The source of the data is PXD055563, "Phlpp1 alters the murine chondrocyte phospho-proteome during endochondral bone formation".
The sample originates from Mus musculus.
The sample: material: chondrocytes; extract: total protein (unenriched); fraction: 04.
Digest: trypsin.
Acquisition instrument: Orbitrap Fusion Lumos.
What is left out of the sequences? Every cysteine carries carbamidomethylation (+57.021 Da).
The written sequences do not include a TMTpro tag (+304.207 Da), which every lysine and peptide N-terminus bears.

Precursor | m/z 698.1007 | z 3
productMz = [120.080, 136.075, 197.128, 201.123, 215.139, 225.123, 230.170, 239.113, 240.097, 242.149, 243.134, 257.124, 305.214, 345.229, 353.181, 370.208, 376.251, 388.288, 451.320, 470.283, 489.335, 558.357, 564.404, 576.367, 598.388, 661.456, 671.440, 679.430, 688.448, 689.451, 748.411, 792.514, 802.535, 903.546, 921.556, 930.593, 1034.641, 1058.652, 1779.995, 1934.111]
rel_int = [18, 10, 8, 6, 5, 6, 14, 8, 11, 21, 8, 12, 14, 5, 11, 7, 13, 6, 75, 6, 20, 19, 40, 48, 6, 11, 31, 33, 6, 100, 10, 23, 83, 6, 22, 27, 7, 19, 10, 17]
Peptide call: AISILQQIELDLK
Conf.: 99%
Modified residues: only the fixed ones | Chemical formula: C83[13C]14H168N18[15N]4O27 | Calculated mass: 2091.2800 Da | Bonds covered: 12 of 12 | Protein: Eukaryotic initiation factor 4A-I (Eif4a1, P60843) | Residues: 87-99 | Taxon: Mus musculus | Measured neutral mass: 2091.280 Da | Stretches of unproven order: none
Marked peaks: b4 = 689.451; b5 = 802.535; y1 = 451.320; b3 = 576.367; y2 = 564.404; y3 = 679.430; b4-H2O = 671.440; b6 = 930.593; y4 = 792.514; y5 = 921.556; internal LQ = 242.149; b2 = 489.335; b3-H2O = 558.357; b7 = 1058.652; intact tag = 305.214; b1 = 376.251; internal QQ = 257.124; a4 = 661.456; internal IE = 243.134; y6 = 1034.641; internal LQQ = 370.208; internal IS = 201.123; y5-H2O = 903.546; internal IE-H2O = 225.123; internal IE-CO = 215.139